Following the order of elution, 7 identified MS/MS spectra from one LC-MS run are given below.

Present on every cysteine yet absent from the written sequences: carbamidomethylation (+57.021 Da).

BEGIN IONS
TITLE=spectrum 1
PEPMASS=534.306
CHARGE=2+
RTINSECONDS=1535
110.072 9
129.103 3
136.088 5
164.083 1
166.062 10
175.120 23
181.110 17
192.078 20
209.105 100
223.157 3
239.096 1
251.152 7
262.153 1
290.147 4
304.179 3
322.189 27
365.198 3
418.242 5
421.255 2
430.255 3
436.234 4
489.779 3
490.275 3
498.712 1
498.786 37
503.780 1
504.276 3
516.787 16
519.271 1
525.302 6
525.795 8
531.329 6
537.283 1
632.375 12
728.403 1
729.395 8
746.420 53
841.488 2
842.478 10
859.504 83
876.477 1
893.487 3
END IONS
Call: AHLNTLKDR - 99%
Formula: C45H78N16O14 | Theoretical neutral mass: 1066.5883 Da | Intensity explained: 87% | Precursor neutral mass: 1066.597 Da
Fragment assignments: 110.072 = imm(H), 175.120 = y1, 181.110 = a2, 209.105 = b2, 223.157 = int. HL-CO, 251.152 = int. HL, 290.147 = y2, 304.179 = b3-H2O, 322.189 = b3, 365.198 = y6-NH3 2+, 418.242 = y3, 421.255 = y7-H2O 2+, 430.255 = y7 2+, 436.234 = b4, 489.779 = y8-H2O 2+, 490.275 = y8-NH3 2+, 498.786 = y8 2+, 519.271 = b5-H2O, 525.302 = parent-H2O 2+, 525.795 = parent-NH3 2+, 531.329 = y4, 537.283 = b5, 632.375 = y5, 728.403 = y6-H2O, 729.395 = y6-NH3, 746.420 = y6, 841.488 = y7-H2O, 842.478 = y7-NH3, 859.504 = y7, 893.487 = b8

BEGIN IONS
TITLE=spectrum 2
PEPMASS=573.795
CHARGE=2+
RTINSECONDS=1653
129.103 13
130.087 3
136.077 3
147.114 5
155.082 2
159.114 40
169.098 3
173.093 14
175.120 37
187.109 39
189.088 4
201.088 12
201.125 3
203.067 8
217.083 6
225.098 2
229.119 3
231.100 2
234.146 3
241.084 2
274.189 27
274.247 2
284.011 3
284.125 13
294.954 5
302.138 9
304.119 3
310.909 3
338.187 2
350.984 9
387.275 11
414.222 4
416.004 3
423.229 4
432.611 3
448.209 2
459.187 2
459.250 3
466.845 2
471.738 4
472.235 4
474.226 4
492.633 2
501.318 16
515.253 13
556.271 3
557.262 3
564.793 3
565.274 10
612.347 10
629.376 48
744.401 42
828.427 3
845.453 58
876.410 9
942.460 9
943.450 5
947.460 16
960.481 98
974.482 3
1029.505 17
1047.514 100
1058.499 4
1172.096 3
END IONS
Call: VSDTDQNLVR - 99%
Formula: C46H79N15O19 | Theoretical neutral mass: 1145.5677 Da | Intensity explained: 78% | Precursor neutral mass: 1145.575 Da
Fragment assignments: 159.114 = a2, 169.098 = b2-H2O, 175.120 = y1, 187.109 = b2, 189.088 = int. DT-CO, 203.067 = int. SD, 217.083 = int. DT, 274.189 = y2, 284.125 = b3-H2O, 302.138 = b3, 387.275 = y3, 414.222 = y7-H2O 2+, 423.229 = y7 2+, 459.187 = int. TDQN, 471.738 = y8-H2O 2+, 472.235 = y8-NH3 2+, 501.318 = y4, 515.253 = y9-H2O 2+, 564.793 = parent-H2O 2+, 612.347 = y5-NH3, 629.376 = y5, 744.401 = y6, 828.427 = y7-NH3, 845.453 = y7, 943.450 = y8-NH3, 960.481 = y8, 1029.505 = y9-H2O, 1047.514 = y9

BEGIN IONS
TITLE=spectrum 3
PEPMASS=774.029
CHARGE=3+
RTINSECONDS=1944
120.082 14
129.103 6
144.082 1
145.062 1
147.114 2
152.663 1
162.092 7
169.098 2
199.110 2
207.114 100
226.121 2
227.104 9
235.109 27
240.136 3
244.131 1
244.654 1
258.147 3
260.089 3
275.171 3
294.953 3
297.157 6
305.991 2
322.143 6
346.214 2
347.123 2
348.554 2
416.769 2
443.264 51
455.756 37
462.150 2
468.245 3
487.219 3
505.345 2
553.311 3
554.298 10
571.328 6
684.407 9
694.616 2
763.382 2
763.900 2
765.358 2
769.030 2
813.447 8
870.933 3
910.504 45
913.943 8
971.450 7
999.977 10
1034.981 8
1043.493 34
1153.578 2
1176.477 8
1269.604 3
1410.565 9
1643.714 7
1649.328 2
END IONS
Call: SFSGDSDVEKDNEPEIQPAQK - 99%
Formula: C97H150N26O40 | Theoretical neutral mass: 2319.0503 Da | Intensity explained: 88% | Precursor neutral mass: 2319.065 Da
Fragment assignments: 120.082 = imm(F), 129.103 = y1-H2O, 145.062 = int. SG, 147.114 = y1, 169.098 = int. PA, 199.110 = int. EP-CO, 207.114 = a2, 226.121 = int. QP, 227.104 = int. EP, 235.109 = b2, 244.131 = int. KD, 258.147 = y2-NH3, 260.089 = int. SGD, 275.171 = y2, 297.157 = int. QPA, 322.143 = b3, 346.214 = y3, 347.123 = int. SGDS, 443.264 = y4, 455.756 = y8 2+, 468.245 = int. PEIQ, 487.219 = int. EKDN, 554.298 = y5-NH3, 571.328 = y5, 684.407 = y6, 763.382 = y13 2+, 813.447 = y7, 910.504 = y8, 913.943 = y16 2+, 971.450 = y17 2+, 999.977 = y18 2+, 1034.981 = y19-NH3 2+, 1043.493 = y19 2+, 1153.578 = y10, 1410.565 = b13

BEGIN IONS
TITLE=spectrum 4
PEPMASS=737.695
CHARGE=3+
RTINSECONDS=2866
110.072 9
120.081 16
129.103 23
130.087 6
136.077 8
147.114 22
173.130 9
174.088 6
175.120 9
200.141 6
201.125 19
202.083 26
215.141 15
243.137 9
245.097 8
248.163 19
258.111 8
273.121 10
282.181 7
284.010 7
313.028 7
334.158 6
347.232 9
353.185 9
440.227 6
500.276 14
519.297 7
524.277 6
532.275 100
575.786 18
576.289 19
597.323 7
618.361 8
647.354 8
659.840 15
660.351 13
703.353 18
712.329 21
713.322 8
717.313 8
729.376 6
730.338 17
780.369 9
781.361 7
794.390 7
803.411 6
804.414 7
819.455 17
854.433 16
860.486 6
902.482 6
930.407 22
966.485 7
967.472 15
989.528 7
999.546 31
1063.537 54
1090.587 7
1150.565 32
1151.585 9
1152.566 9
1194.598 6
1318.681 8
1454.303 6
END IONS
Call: NSAQETVMSLSPM(+15.99)TEEIVTK - 99%
Formula: C91H155N23O36S2 | Theoretical neutral mass: 2210.0447 Da | Intensity explained: 65% | Precursor neutral mass: 2210.063 Da
Fragment assignments: 129.103 = y1-H2O, 130.087 = y1-NH3, 147.114 = y1, 173.130 = int. TV-CO, 174.088 = a2, 201.125 = int. TV, 202.083 = b2, 215.141 = int. EI-CO, 243.137 = int. EI, 245.097 = int. PM(+15.99), 248.163 = y2, 258.111 = int. QE, 273.121 = b3, 347.232 = y3, 500.276 = y9-CH4SO 2+, 532.275 = y9 2+, 575.786 = y10 2+, 576.289 = y10 2+ iso1, 712.329 = b7-H2O, 713.322 = b7-NH3, 717.313 = int. PM(+15.99)TEEI, 730.338 = b7, 819.455 = y7, 902.482 = y8-CH4SO, 930.407 = b9-H2O, 966.485 = y8, 999.546 = y9-CH4SO, 1063.537 = y9, 1150.565 = y10

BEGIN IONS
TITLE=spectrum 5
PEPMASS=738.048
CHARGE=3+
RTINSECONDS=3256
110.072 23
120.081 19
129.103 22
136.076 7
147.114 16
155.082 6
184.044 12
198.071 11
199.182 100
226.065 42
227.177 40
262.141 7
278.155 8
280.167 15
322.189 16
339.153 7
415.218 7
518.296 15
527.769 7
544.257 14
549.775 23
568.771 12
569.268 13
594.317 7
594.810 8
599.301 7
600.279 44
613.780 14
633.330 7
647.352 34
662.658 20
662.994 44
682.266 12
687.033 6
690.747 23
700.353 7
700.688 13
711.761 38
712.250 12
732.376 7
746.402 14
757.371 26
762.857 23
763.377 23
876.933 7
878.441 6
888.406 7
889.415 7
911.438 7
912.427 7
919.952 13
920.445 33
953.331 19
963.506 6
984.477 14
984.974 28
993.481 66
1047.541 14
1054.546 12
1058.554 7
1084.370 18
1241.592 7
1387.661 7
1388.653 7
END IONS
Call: LIFSNLHFADNGHLDQKDK - 99%
Formula: C99H150N28O30 | Theoretical neutral mass: 2211.1073 Da | Intensity explained: 48% | Precursor neutral mass: 2211.122 Da
Fragment assignments: 110.072 = imm(H), 120.081 = imm(F), 129.103 = y1-H2O, 147.114 = y1, 199.182 = a2, 227.177 = b2, 262.141 = y2, 518.296 = y4, 527.769 = y9 2+, 633.330 = y5, 662.658 = y17 3+, 662.994 = y17 3+ iso1, 700.353 = y18 3+, 700.688 = y18 3+ iso1, 732.376 = parent-NH3 3+, 746.402 = y6, 762.857 = y13 2+, 911.438 = y16-NH3 2+, 919.952 = y16 2+, 984.477 = y17-H2O 2+, 984.974 = y17-NH3 2+, 993.481 = y17 2+, 1054.546 = y9, 1387.661 = y12, 1388.653 = y12 iso1

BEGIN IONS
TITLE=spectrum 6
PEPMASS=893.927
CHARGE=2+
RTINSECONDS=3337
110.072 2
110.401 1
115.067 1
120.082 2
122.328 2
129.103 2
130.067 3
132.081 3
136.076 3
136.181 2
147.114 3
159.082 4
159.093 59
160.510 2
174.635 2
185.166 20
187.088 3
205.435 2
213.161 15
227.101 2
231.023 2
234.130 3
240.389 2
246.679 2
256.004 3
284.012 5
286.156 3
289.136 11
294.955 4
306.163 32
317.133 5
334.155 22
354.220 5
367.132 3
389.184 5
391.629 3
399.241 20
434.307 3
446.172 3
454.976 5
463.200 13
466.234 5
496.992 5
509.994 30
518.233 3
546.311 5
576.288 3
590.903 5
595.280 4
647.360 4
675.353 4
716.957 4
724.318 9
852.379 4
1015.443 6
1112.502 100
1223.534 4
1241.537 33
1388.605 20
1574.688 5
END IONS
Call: LVWFEPYQEESTMK - 99%
Formula: C83H119N17O25S | Theoretical neutral mass: 1785.8284 Da | Intensity explained: 75% | Precursor neutral mass: 1785.839 Da
Fragment assignments: 120.082 = imm(F), 129.103 = y1-H2O, 136.076 = imm(Y), 147.114 = y1, 159.093 = imm(W), 185.166 = a2, 213.161 = b2, 286.156 = int. VW, 306.163 = int. WF-CO, 334.155 = int. WF, 389.184 = int. PYQ, 399.241 = b3, 463.200 = int. WFE, 466.234 = y4, 546.311 = b4, 595.280 = y5, 647.360 = a5, 675.353 = b5, 724.318 = y6, 852.379 = y7, 1015.443 = y8, 1112.502 = y9, 1223.534 = y10-H2O, 1241.537 = y10, 1388.605 = y11, 1574.688 = y12

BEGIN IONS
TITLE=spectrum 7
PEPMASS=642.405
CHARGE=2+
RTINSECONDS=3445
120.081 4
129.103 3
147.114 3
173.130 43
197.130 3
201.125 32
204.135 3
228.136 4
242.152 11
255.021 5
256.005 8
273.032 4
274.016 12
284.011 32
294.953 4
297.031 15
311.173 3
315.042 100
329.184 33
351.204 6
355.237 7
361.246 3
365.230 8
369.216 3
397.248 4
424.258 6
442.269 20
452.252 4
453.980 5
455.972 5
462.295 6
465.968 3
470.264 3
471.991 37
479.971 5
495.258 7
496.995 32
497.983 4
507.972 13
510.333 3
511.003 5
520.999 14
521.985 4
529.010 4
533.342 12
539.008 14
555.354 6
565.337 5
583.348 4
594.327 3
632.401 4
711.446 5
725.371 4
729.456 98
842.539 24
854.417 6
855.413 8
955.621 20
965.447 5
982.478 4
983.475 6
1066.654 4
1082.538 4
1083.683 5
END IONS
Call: SLQLLPGITTLK - 99%
Formula: C59H106N14O17 | Theoretical neutral mass: 1282.7860 Da | Intensity explained: 47% | Precursor neutral mass: 1282.795 Da
Fragment assignments: 129.103 = y1-H2O, 147.114 = y1, 173.130 = a2, 201.125 = b2, 242.152 = int. LQ, 311.173 = b3-H2O, 329.184 = b3, 355.237 = int. LQL, 361.246 = y3, 365.230 = y7 2+, 369.216 = int. PGIT, 424.258 = b4-H2O, 442.269 = b4, 462.295 = y4, 470.264 = int. PGITT, 533.342 = y10-H2O 2+, 555.354 = b5, 583.348 = int. PGITTL, 632.401 = y6, 711.446 = y7-H2O, 729.456 = y7, 842.539 = y8, 955.621 = y9, 1066.654 = y10-NH3, 1083.683 = y10

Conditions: The analysed material came from Homo sapiens. Note that fragmentation was by HCD.